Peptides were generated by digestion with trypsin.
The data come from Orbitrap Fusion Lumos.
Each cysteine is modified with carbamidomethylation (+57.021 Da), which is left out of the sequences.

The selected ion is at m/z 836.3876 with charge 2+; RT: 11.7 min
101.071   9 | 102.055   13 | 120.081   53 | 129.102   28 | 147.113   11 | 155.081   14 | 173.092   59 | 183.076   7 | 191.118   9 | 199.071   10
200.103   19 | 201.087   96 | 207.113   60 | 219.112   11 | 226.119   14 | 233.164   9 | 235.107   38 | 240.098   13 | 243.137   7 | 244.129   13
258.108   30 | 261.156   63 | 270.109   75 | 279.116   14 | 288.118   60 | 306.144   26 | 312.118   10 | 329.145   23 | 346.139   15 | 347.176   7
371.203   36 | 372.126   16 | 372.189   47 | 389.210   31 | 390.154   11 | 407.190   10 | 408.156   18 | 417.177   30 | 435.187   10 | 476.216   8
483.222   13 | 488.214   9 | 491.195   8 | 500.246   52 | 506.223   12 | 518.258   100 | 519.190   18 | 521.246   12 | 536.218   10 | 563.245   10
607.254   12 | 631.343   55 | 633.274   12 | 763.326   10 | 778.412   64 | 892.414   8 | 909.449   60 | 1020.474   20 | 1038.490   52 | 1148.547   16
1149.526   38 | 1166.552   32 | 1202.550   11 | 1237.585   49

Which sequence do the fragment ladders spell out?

A neutral mass of 1670.761 Da follows from the precursor at m/z 836.3876 with charge 2+.

The y-ion series, read from the C-terminus, with a start of 19.018 (water plus a proton):
y1 147.113: +128.095 = K
y2 261.156: +114.043 = N
y3 389.210: +128.054 = Q
y4 518.258: +129.048 = E
y5 631.343: +113.085 = L/I
y6 778.412: +147.069 = F
y7 909.449: +131.037 = M
y8 1038.490: +129.041 = E
y9 1166.552: +128.062 = Q
y10 1237.585: +71.033 = A
Beyond the last y ion, up to the whole peptide (MH+): 434.18 = a gap that this step does not resolve

b ions read from the N-terminal end; the starting point is a proton (1.007):
b2 201.087: +200.080 = maybe A + E; order not shown
b3 288.118: +87.031 = S
b4 435.187: +147.069 = F
b5 506.223: +71.036 = A
b7 763.326: +257.103 = maybe A + W, or C(+57.02) + P, or E + Q; order not shown

Reading, N- to C-terminus: (200.080 Da)SFAQEMFLEQNK (unresolved stretches are given as masses). L is written for L/I.

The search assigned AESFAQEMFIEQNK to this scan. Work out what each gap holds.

The gap of 200.080 is AE, calculated 200.080.
Its calculated mass is 1670.761 Da, and the precursor gives 1670.761.

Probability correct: 0.99
Fragment matches: 147.113: y1, 261.156: y2, 389.210: y3, 518.258: y4, 631.343: y5, 778.412: y6, 909.449: y7, 1038.490: y8, 1166.552: y9, 1237.585: y10, 201.087: b2, 288.118: b3, 435.187: b4, 506.223: b5, 763.326: b7, 129.102: y1-H2O, 244.129: y2-NH3, 371.203: y3-H2O, 372.189: y3-NH3, 500.246: y4-H2O, 892.414: y7-NH3, 1020.474: y8-H2O, 1148.547: y9-H2O, 1149.526: y9-NH3, 183.076: b2-H2O, 270.109: b3-H2O, 417.177: b4-H2O, 488.214: b5-H2O, 173.092: a2, 407.190: a4, 191.118: FA-CO internal, 200.103: AQ internal, 207.113: SF-CO internal, 219.112: FA internal, 235.107: SF internal, 240.098: QE-H2O internal, 258.108: QE internal, 279.116: MF internal, 306.144: SFA internal, 329.145: AQE internal, 408.156: EMF internal, 476.216: FAQE internal, 521.246: EMFI internal, 536.218: QEMF internal, 101.071: immonium Q, 102.055: immonium E, 120.081: immonium F